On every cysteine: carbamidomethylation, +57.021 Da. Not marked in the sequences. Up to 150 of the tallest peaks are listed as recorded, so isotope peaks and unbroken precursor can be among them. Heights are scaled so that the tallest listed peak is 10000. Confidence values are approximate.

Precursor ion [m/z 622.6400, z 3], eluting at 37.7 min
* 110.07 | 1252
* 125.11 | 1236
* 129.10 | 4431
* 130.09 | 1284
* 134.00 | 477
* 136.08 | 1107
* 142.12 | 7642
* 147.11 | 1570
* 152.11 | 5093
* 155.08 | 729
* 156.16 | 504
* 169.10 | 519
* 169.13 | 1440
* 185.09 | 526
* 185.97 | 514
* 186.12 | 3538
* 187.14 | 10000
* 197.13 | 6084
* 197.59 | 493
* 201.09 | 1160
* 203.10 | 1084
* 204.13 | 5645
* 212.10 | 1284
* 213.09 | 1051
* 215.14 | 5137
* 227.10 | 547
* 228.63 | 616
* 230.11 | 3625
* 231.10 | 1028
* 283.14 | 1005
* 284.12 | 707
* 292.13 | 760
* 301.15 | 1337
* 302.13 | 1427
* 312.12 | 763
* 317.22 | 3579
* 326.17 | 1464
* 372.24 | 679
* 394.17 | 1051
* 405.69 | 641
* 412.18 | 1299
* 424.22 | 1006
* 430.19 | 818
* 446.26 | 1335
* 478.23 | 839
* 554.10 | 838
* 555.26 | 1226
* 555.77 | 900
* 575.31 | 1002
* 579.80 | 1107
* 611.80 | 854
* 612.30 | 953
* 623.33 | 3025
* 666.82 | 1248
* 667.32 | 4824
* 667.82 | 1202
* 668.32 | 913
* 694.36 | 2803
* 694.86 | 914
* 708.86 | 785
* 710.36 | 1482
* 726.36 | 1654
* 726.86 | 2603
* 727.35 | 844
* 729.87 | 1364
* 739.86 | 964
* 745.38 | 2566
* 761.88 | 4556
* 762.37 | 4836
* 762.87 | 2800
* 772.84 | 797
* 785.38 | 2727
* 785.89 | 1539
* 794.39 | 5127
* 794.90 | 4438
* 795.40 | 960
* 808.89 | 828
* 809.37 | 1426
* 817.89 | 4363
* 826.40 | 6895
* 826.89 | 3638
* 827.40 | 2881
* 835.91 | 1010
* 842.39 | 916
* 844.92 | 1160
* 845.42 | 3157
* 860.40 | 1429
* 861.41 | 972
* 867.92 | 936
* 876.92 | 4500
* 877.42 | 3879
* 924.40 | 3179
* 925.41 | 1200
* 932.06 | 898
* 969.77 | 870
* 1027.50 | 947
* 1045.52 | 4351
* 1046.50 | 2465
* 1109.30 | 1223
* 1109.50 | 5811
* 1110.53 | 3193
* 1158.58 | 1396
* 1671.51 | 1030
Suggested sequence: LTEATQLGKDSM(+15.99)EELGK (0.90)
Mods: oxidation on M12 | Chemical formula: C77H132N20O31S | Theoretical neutral mass: 1864.9088 Da | Cleavages seen: 13 of 16 | Source protein: Fibroblast growth factor-binding protein 2 (FGFBP2, Q9BYJ0) | Position in protein: 158-174 | Precursor neutral mass: 1864.898 Da
Assignments:
- y1-18, 129.10
- y1-17, 130.09
- y1, 147.11
- y2-18, 186.12
- a2, 187.14
- b2-18, 197.13
- internal-EA, 201.09
- internal-TE-28, 203.10
- y2, 204.13
- internal-TQ-18, 212.10
- internal-TE-18, 213.09
- b2, 215.14
- internal-TQ, 230.11
- internal-TE, 231.10
- internal-ATQ-18, 283.14
- internal-TEA-18, 284.12
- internal-ATQ, 301.15
- internal-TEA, 302.13
- y3, 317.22
- b3-18, 326.17
- internal-EATQ, 430.19
- y4, 446.26
- y10^2, 555.26
- y10^2 isotope, 555.77
- y5, 575.31
- y11^2, 611.80
- y11^2 isotope, 612.30
- y12-18^2, 666.82
- y12-17^2, 667.32
- y12-17^2 isotope, 667.82
- y12-17^2 2nd isotope, 668.32
- y13-64^2, 694.36
- y13-64^2 isotope, 694.86
- y13^2, 726.36
- y13^2 isotope, 726.86
- y14-64^2, 729.87
- y14^2, 761.88
- y14^2 isotope, 762.37
- y14^2 2nd isotope, 762.87
- y15-64^2, 794.39
- y15-64^2 isotope, 794.90
- y15-64^2 2nd isotope, 795.40
- y7, 809.37
- y15-17^2, 817.89
- y15^2, 826.40
- y15^2 isotope, 826.89
- y15^2 2nd isotope, 827.40
- y16-64^2, 844.92
- b16^2, 860.40
- y16-18^2, 867.92
- y16^2, 876.92
- y16^2 isotope, 877.42
- y8, 924.40
- y8 isotope, 925.41
- y10-64, 1045.52
- y10, 1109.50

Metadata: Organism: Homo sapiens. The protease used was trypsin. Fragmentation: HCD.